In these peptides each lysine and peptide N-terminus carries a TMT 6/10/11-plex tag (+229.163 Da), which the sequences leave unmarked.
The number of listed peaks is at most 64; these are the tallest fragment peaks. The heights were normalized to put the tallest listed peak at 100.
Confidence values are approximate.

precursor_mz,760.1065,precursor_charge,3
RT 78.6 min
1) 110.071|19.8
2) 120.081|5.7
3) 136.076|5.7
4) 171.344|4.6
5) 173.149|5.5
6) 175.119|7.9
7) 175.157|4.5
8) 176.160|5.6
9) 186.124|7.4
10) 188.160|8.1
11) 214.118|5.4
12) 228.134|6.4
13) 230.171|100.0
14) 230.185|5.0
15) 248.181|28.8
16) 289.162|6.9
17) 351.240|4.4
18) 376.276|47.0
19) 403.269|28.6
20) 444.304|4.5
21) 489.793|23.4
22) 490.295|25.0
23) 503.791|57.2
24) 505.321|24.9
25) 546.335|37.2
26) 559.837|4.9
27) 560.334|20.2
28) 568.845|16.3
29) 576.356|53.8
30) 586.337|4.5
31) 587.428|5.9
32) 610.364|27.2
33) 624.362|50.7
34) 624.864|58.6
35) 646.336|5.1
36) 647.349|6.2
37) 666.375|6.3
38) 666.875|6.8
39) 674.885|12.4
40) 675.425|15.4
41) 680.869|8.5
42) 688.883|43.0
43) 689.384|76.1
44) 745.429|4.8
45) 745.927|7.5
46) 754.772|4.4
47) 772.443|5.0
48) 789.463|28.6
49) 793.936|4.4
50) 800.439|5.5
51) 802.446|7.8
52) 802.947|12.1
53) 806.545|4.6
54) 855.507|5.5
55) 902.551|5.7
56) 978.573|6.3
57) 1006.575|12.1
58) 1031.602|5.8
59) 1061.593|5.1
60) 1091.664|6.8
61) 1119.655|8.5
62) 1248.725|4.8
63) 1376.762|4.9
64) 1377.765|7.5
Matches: {"KGGSW[+31.9898]IQEINVAEK": 0.85, "another sequence or form": 0.15}
Molecular formula: C93[13C]12H171N22[15N]3O30
Calculated mass: 2277.2937 Da
Mass error: +1.7 ppm
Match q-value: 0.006
Order not fixed by the main ion series: S4-W5
What each peak is: 230.171 tag ion, 351.240 b3++, 376.276 y1, 503.791 b5++, 505.321 y2, 560.334 b6++, 576.356 y3, 587.428 b1, 624.362 b7++, 624.864 b7++ M+1, 675.425 y4, 688.883 b8++, 745.429 b9++, 745.927 b9++ M+1, 772.443 y5-NH3, 789.463 y5, 793.936 b10-NH3++, 802.446 b10++, 802.947 b10++ M+1, 902.551 y6, 978.573 a5, 1006.575 b5, 1031.602 y7, 1091.664 a6, 1119.655 b6, 1376.762 b8, 1377.765 b8 M+1

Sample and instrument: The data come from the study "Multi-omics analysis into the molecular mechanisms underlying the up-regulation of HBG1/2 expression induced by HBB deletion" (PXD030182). The sample is from Homo sapiens. Conditions of this sample: strain: HUDEP2; material: cells; mixed conditions: wild type and HBB knockout. For digestion, trypsin was used. Instrument = LTQ Orbitrap; fragmentation = HCD.